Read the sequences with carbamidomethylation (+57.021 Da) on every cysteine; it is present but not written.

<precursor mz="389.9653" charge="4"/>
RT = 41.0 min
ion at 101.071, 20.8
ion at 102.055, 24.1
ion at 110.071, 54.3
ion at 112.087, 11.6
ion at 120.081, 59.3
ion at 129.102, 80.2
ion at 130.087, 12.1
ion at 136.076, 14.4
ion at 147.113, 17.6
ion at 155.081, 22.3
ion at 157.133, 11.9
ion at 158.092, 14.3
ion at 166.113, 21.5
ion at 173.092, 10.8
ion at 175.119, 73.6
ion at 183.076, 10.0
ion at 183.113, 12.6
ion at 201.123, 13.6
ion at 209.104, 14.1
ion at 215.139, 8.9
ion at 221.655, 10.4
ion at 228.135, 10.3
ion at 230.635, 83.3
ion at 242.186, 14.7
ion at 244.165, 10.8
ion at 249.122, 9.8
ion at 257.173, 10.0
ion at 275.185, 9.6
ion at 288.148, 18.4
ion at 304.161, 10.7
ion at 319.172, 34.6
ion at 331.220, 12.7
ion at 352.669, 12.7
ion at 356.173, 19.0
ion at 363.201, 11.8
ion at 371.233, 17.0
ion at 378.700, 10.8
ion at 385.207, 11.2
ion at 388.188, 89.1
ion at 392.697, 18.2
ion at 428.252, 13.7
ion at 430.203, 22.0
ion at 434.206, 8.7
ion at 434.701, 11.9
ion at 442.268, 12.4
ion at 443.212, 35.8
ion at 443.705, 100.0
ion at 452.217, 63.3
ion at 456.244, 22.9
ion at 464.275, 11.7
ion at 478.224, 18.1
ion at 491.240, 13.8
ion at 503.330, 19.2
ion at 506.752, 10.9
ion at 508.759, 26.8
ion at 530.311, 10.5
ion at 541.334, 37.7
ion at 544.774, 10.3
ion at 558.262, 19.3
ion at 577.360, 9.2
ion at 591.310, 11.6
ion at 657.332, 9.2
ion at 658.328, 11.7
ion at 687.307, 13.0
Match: LKEVALQAEDERR, 0.99
Mods: none
Error: +0.2 ppm
Intensity explained: 50%
Protein: Myosin motor domain-containing protein (DPMN_026642, A0A9D4RDQ0)
Location: 1744-1756
Observed mass: 1555.832 Da
Order taken from the database: L1-K2, V4-A5
Fragment assignments:
443.705	y7-NH3++
388.188	y6++
230.635	y3++
175.119	y1+
452.217	y7++
541.334	b5+
443.212	y7-H2O++
508.759	y8++
102.055	imm(E)
166.113	y2++
101.071	imm(Q)
558.262	y4-NH3+
288.148	y4++
371.233	b3+
242.186	b2+
158.092	y1-NH3+
428.252	internal KEVA
687.307	y5-NH3+
331.220	y2+
352.669	y5++
658.328	y11++
112.087	imm(R-NH3)

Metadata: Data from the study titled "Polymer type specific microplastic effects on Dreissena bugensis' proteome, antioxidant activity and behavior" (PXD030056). Biological source: Dreissena rostriformis bugensis. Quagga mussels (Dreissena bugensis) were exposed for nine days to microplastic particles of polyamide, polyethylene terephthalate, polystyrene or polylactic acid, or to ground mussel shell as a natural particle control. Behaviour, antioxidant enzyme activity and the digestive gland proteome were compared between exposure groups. Digested with trypsin. The experiment used Q Exactive HF-X as its mass spectrometer.